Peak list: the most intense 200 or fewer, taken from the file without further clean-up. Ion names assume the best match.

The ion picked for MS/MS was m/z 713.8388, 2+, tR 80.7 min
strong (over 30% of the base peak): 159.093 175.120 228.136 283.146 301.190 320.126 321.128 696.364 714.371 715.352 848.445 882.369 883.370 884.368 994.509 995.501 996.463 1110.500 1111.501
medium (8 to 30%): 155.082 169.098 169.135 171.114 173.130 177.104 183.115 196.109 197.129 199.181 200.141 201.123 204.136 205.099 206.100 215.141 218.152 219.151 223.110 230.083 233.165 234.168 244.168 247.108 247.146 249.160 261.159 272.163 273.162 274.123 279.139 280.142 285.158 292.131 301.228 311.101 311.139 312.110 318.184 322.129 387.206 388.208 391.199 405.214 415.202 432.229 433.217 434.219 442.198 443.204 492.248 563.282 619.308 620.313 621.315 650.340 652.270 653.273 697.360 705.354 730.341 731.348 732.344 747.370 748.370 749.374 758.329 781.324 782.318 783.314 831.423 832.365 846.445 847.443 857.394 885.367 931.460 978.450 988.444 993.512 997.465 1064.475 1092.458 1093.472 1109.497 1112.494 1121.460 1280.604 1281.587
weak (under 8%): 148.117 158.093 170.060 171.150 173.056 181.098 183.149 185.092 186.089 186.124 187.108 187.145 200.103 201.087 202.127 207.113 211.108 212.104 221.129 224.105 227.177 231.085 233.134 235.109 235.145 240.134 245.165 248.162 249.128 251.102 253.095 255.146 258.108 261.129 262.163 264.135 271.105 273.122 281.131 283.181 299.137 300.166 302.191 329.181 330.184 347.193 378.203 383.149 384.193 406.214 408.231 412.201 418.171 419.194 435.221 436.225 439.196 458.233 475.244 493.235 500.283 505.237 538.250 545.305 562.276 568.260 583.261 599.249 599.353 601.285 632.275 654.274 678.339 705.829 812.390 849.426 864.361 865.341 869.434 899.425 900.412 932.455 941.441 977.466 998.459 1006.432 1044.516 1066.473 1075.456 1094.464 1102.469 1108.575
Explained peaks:
ion	m/z
y1	175.12
y3	391.20
y4	492.25
y5	652.27
y6	781.32
y7	882.37
y9	1109.50
b2	205.10
b3	318.18
b4	432.23
b5	545.31
y1-17	158.09
y2-17	273.12
y7-18	864.36
y7-17	865.34
y9-17	1092.46
b4-17	415.20
a2	177.10
b2+i	206.10
Potential peptides:
  FGINLTEC[Carbamidomethyl]TTDR, probability 0.99
Mods: carbamidomethylation on C8; Monoisotopic mass: 1425.6558 Da; Precursor error: +5.1 ppm; Intensity explained: 12%; Bond coverage: 9 of 11; From protein: N-acetyltransferase domain-containing protein (101737875, A0A8R2HT13); Order not fixed by the main ion series: F1-G2, T10-D11
Looks chimeric with: GDFIFVQGSQEAK, 2+, precursor 713.36. Ions: b2 173.06, y2 218.15, b3 320.13, y3 347.19, y6 619.31, y7 747.37, y9 993.51

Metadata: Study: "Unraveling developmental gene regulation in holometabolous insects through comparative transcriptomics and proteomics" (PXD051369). Derived from Bombyx mori. Experimental condition: material: whole animal; time: egg, freshly laid (white); stage: egg. Proteolysis was carried out with trypsin. Instrument: Orbitrap Exploris 480; fragmentation: HCD.